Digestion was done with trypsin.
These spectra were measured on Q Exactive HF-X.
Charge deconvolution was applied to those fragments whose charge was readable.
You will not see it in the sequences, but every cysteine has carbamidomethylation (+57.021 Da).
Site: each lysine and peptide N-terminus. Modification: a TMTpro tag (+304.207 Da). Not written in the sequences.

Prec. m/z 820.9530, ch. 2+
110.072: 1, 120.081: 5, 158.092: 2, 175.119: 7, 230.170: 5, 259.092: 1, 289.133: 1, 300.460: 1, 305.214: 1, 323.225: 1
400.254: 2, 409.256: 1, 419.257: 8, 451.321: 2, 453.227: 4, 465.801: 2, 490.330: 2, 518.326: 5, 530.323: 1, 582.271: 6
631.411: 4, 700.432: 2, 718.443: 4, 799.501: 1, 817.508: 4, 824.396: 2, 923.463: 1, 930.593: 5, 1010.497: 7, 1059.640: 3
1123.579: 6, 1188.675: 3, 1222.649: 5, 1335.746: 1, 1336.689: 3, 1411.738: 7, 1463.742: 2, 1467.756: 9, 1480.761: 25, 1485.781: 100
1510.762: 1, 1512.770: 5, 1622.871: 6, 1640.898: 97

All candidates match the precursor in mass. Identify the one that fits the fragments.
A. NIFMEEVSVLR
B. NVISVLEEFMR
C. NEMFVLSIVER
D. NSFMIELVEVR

Answer: B

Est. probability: 99%
Peak identities: 1640.898 p | 419.257 b1 | 175.119 y1 | 1010.497 y8 | 1123.579 y9 | 582.271 y4 | 518.326 b2 | 1222.649 y10 | 120.081 immonium F | 930.593 b6 | 817.508 b5 | 453.227 y3 | 631.411 b3 | 718.443 b4 | 1059.640 b7 | 1188.675 b8 | 490.330 a2 | 158.092 y1-NH3 | 700.432 b4-H2O | 824.396 y6 | 289.133 y2-NH3 | 305.214 intact tag | 799.501 b5-H2O | 923.463 y7 | 1335.746 b9